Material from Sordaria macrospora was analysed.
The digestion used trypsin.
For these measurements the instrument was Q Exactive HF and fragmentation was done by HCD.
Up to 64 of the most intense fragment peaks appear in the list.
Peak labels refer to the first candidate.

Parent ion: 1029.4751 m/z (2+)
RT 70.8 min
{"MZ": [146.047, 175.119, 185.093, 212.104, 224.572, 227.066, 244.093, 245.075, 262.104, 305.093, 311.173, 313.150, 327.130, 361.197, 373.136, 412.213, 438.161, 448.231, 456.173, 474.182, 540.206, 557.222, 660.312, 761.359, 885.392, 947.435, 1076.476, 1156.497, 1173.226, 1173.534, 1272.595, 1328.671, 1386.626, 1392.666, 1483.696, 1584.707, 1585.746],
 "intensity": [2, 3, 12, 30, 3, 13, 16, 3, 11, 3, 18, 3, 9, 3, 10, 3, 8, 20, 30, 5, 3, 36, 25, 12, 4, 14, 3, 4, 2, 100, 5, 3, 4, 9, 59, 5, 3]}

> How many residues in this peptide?
Residues: 17.

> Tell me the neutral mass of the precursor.
2056.936 Da, where the mass equals 2 times (m/z − 1.00728).

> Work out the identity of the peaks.
y1	175.119
internal-PN	212.104
b2-H2O	227.066
internal-DQ	244.093
b2	245.075
internal-PNV	311.173
internal-TPN	313.150
y2	361.197
b3	373.136
y3	448.231
b4-H2O	456.173
b4	474.182
b5-H2O	557.222
y5	660.312
y6	761.359
b8	885.392
y7	947.435
y8	1076.476
y9-NH3	1156.497
y9	1173.534
y10	1272.595
y11	1386.626
y12	1483.696

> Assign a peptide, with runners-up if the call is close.
[Acetyl]-SDQTTPNVPEWTPDSWR
How sure: 90%

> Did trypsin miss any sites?
None were missed.